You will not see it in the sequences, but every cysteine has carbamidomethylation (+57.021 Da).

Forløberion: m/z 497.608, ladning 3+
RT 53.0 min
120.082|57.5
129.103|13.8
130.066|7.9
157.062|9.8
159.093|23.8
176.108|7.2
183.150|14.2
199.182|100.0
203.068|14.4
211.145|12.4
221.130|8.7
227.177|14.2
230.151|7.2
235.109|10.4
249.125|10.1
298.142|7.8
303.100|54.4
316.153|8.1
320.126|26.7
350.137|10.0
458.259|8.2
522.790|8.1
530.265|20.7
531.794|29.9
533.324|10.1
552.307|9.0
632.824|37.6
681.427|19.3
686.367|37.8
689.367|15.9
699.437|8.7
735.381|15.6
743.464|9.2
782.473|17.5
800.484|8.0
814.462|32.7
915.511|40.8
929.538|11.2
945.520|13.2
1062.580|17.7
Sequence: LLSDFTKRPLWD
Estimated probability: 99%
Lower-ranked matches: none
Modifications: none
Formula: C70H107N17O19
Calculated mass: 1489.7929 Da
Matched intensity: 73%
Cleavages seen: 8 of 11
Precursor neutral mass: 1489.802 Da
Fragment matches:
120.08 imm(F)
159.09 imm(W)
183.15 int PL-CO
199.18 a2
203.07 int SD
211.15 int PL
221.13 int FT-CO
227.18 b2
230.15 int TK
249.13 int FT
298.14 int LSD-H2O
316.15 int LSD
320.13 y2
350.14 int SDF
458.26 y7^2+
522.79 y8-H2O^2+
530.27 y4
531.79 y8^2+
533.32 int FTKR
632.82 y10^2+
686.37 y5
689.37 y11^2+
814.46 y6
915.51 y7
1062.58 y8

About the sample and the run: Species: Homo sapiens. Peptide fragmentation: HCD.